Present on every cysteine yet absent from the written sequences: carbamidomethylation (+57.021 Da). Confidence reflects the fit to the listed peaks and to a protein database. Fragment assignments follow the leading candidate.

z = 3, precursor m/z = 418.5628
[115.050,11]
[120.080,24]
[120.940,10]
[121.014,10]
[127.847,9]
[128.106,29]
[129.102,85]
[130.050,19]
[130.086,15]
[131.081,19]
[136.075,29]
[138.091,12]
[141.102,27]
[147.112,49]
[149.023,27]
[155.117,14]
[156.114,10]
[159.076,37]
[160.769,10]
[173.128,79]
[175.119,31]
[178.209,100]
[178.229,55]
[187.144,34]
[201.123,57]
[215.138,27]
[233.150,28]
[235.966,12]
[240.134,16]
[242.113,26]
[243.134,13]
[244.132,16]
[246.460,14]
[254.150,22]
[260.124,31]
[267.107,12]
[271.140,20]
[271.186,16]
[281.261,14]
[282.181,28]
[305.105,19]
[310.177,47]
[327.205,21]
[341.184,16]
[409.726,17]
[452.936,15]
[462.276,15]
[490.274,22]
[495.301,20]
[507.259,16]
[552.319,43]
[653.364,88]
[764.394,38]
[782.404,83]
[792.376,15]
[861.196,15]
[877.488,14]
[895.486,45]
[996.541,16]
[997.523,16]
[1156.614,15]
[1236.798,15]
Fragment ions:
y4+ 653.36
y1-H2O+ 129.10
y5+ 782.40
a2+ 173.13
b2+ 201.12
y1+ 147.11
y2+ 310.18
y6+ 895.49
y3+ 552.32
y5-H2O+ 764.39
internal TGT 260.12
Y immonium 136.08
internal TGT-H2O 242.11
b4-H2O+ 341.18
b3-H2O+ 240.13
y7+ 996.54
internal TK(gg)Y 507.26
y1-NH3+ 130.09
y6-H2O+ 877.49
Best match: VTGTLETK(gg)YK
ID confidence: secure, 99%
Other contenders: none found
Mods: a diglycine remnant of ubiquitin on K8 | Formula: C55H92N14O19 | Protein match: Non-selective voltage-gated ion channel VDAC2 (VDAC2, P45880) | Organism: Homo sapiens | Measured neutral mass: 1252.667 Da | Order not fixed by the main ion series: V1-T2

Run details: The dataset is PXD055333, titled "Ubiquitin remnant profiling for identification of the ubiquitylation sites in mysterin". Sample species: Homo sapiens. Experimental condition: strain: HEK293T; material: cells; genotype: mysterin wild type overexpression; extract: K-ε-GG ubiquitin remnant peptide enrichment. Cleaved with trypsin. Instrument = Orbitrap Fusion Lumos; fragmentation = HCD.